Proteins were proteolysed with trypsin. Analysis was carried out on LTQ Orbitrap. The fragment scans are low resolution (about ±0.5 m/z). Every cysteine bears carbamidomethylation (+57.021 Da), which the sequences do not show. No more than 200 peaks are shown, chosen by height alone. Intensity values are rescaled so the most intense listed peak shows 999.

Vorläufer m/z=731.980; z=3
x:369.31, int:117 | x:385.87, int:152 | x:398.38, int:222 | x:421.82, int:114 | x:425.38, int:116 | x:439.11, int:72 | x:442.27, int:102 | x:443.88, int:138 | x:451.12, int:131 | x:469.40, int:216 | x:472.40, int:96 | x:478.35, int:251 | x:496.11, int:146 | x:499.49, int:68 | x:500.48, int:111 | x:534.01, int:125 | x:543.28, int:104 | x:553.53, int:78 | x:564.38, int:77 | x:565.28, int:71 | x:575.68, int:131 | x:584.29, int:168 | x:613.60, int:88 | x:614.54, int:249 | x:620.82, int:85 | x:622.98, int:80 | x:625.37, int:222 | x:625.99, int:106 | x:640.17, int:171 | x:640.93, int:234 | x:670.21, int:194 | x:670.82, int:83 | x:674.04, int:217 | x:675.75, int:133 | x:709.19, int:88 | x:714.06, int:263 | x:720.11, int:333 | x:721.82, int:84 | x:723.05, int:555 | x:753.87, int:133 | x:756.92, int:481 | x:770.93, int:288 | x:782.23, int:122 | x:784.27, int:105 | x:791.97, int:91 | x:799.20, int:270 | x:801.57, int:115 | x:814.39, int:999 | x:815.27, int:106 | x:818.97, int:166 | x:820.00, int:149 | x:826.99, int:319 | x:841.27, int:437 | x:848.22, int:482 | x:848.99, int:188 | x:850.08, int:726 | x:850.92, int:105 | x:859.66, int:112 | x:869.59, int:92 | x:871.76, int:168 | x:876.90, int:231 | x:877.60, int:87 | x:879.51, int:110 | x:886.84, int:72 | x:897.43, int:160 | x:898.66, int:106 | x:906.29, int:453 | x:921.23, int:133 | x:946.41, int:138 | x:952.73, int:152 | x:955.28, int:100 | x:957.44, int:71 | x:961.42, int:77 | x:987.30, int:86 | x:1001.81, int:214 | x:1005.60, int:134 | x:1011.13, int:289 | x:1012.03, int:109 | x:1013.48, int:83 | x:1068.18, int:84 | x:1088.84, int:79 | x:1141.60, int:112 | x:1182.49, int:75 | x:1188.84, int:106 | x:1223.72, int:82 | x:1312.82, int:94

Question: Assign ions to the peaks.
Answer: 442.27: y4+ | 496.11: b5+ | 620.82: y18++ | 670.21: y8+ | 756.92: y21++ | 770.93: b22-H3PO4++ | 784.27: y10+ | 799.20: b9-H3PO4+ or b23-H3PO4++ | 814.39: y22++ | 841.27: y11+ | 848.22: b23++ | 850.08: y23++ | 876.90: b24++ | 906.29: y24++ | 955.28: y13+ | 961.42: b27-H3PO4++ | 1011.13: b11+ | 1012.03: b11+ isotope | 1068.18: b12+ | 1182.49: b14+

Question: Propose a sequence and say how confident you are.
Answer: SGS(ph)ALADSQGGGGGGGGGGGGGGGGPLR
P(correct): 85%
Not ruled out: S(ph)GSALADSQGGGGGGGGGGGGGGGGPLR (15%)
Same sequence; the site is what is uncertain.

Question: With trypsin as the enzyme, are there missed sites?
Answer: No missed sites.

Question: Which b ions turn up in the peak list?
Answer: b5, b11, b12, b14, b23 and b24.